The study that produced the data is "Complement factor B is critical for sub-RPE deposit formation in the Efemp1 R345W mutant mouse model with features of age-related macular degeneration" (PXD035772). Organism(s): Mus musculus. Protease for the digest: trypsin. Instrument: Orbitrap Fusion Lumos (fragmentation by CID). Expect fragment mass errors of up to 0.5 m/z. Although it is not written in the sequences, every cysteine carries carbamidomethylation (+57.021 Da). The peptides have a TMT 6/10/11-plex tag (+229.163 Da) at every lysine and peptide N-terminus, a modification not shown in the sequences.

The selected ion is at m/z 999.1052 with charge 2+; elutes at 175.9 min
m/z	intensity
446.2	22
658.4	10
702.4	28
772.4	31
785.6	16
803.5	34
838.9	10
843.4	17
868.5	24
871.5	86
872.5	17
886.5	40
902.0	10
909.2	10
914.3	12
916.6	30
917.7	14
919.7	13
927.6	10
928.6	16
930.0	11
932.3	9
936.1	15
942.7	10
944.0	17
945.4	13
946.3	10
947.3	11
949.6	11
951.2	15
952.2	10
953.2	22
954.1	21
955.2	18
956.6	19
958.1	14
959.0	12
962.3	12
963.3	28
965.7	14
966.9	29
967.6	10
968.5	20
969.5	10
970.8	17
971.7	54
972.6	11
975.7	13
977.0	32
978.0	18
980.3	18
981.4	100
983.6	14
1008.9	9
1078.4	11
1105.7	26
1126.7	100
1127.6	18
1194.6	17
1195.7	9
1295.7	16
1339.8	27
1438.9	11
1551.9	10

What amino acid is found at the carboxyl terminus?
Lysine [K].

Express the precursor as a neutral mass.
1996.196 Da, calculated as (m/z − 1.00728) × 2.

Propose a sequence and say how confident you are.
* TDIVGGVPIITPTQK (prob. 0.99)

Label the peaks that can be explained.
b2 = 446.2, b4 = 658.4, y4 = 702.4, b6 = 772.4, y5 = 803.5, b7 = 871.5, b7 M+1 = 872.5, y6 = 916.6, y6 M+1 = 917.7, b8 = 968.5, b8 M+1 = 969.5, y8 = 1126.7, y8 M+1 = 1127.6, b10 = 1194.6, b10 M+1 = 1195.7, b11 = 1295.7, y11 = 1339.8, y12 = 1438.9, y13 = 1551.9

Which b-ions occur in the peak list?
b2, b4, b6, b7, b8, b10 and b11.

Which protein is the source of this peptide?
Pleckstrin homology domain-containing family A member 1 (Plekha1, Q8BUL6), residues 143 to 157.